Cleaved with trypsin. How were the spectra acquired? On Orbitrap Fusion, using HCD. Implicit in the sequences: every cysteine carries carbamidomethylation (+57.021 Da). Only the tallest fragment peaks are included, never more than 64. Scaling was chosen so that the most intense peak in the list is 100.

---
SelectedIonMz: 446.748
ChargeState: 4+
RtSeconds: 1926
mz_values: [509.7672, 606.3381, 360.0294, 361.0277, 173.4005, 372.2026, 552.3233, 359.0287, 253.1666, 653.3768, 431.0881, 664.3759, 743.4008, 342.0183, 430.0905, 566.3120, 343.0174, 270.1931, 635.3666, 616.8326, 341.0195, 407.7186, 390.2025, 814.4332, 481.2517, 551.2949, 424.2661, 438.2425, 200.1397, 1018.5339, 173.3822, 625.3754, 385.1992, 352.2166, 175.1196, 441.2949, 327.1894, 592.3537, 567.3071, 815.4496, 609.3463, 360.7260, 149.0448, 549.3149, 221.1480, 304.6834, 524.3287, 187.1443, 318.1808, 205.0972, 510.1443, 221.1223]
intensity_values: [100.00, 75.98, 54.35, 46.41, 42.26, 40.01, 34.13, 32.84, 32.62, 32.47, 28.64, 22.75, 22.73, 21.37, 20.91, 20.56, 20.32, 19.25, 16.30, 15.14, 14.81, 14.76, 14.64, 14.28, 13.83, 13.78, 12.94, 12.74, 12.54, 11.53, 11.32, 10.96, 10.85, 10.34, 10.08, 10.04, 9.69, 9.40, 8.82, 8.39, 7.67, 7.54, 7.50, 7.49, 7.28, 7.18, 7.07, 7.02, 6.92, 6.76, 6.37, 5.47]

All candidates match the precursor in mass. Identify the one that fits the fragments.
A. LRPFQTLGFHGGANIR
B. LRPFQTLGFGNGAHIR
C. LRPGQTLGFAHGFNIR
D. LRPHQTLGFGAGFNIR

Choose C, LRPGQTLGFAHGFNIR. The matched b and y ions number 2 for A, 2 for B, 17 for C and 4 for D.

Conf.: 99%
What each peak is: 509.7672: y9++, 606.3381: y5, 372.2026: y6++, 552.3233: b5, 253.1666: b2-NH3, 653.3768: b6, 743.4008: y6, 566.3120: y10++, 270.1931: b2, 635.3666: b6-H2O, 616.8326: y11++, 407.7186: y7++, 814.4332: y7, 481.2517: y8++, 424.2661: b4, 1018.5339: y9, 175.1196: y1, 327.1894: b6++, 549.3149: y4, 524.3287: a5, 318.1808: b6-H2O++, 205.0972: GF internal